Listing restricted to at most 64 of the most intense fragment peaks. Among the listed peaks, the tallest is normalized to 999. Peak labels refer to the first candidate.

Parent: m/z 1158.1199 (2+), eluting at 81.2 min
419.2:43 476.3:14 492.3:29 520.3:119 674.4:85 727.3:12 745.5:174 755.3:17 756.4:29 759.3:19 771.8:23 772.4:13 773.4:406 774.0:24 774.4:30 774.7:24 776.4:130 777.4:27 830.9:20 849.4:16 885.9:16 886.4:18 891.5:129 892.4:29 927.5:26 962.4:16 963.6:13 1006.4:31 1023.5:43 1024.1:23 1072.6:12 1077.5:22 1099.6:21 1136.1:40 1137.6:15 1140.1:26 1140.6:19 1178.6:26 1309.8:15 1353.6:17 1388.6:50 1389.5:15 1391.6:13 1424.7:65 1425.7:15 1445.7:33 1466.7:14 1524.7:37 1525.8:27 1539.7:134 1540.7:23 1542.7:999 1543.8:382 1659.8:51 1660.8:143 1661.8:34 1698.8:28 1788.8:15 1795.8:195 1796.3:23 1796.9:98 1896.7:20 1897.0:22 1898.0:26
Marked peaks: 776.4 y7; 891.5 y8 +D; 1006.4 y9 +D; 1077.5 y10 +A; 1178.6 y11 +T; 1388.6 y13 +PL; 1445.7 y14 +G; 1542.7 y15 +P; 771.8 y15++; 1698.8 y17 +GV; 1795.8 y18 +P; 1897.0 y19 +T; 419.2 b1 +(tmtpro)-N; 520.3 b2 +T; 674.4 b4 +PG; 773.4 b5 +V; 927.5 b7 +PG; 1137.6 b9 +PL; 1309.8 b11 +TA; 1424.7 b12 +D; 1539.7 b13 +D; 1524.7 y15-H2O; 756.4 b5-NH3; 492.3 a2; 745.5 a5; 777.4 y7 13C; 892.4 y8 13C; 1389.5 y13 13C; 1425.7 b12 13C; 1540.7 b13 13C; 1543.8 y15 13C; 1898.0 y19 13C
Peptide candidates:
- (tmtpro)-NTPGVPGPLTADDQFGGLVR 0.99
Modifications: a TMTpro tag on the N-terminus; Monoisotopic mass: 2314.2242 Da; Mass error: +0.5 ppm; Explained intensity: 79%; Backbone bonds with an ion: 12 of 19; Protein match: Integrin-like protein (KY5_7577, A0A291QMC9); Position in protein: 389-408; Species: Streptomyces formicae; Order not fixed by the main ion series: P8-L9, Q14-R20

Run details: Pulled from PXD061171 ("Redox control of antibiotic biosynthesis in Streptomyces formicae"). Organism of origin: Streptomyces formicae. Experimental condition: material: whole-cell biomass; medium: SFM agar; time: 5 days growth. Digestion of the proteins employed trypsin. Run on Orbitrap Eclipse, fragmented with CID. MS2 resolution: low (0.5 m/z tolerance).